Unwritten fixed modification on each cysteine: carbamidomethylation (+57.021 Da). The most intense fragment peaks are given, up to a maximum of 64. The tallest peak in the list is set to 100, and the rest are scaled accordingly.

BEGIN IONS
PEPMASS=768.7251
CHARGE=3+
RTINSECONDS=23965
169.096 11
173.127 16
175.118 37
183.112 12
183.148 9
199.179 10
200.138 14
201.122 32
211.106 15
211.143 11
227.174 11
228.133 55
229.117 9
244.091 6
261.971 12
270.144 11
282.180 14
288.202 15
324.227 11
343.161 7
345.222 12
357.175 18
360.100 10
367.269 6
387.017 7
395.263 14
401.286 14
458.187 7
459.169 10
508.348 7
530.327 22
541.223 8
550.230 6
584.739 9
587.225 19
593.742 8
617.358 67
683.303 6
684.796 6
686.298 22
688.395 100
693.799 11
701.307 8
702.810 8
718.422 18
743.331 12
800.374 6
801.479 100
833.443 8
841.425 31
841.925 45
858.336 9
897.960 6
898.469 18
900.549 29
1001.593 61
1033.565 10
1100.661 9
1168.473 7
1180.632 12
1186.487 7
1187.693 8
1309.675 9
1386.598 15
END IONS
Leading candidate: VQDDEVGDGTTSVTVLASELLR (confidence 0.99)
Modifications: none | Calculated monoisotopic mass: 2303.1492 Da | Precursor mass error: +1.8 ppm | Residues the ladder does not order: V1-Q2, G7-D8, G9-T11
Annotated peaks:
ion	m/z
int. VT-CO	173.127
y1	175.118
int. VT-H2O	183.112
int. LL-CO	199.179
a2	200.138
int. VT	201.122
b2-NH3	211.106
int. LL	227.174
b2	228.133
int. EV	229.117
int. QD	244.091
y2	288.202
b3	343.161
int. DDE	360.100
y3	401.286
b4	458.187
int. DDEV	459.169
y4	530.327
b5	587.225
y5	617.358
b6	686.298
y6	688.395
y7	801.479
b8	858.336
y8	900.549
y9	1001.593
y10	1100.661
b12-H2O	1186.487
y11	1187.693
b14-H2O	1386.598

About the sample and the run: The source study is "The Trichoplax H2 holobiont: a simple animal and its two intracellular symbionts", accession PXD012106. Species sampled: Trichoplax sp. H2. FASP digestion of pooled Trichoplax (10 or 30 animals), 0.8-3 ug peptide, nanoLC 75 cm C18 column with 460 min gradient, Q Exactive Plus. Sample conditions: material: whole animals. The proteins had been digested by trypsin. The technique used to fragment the peptides was HCD.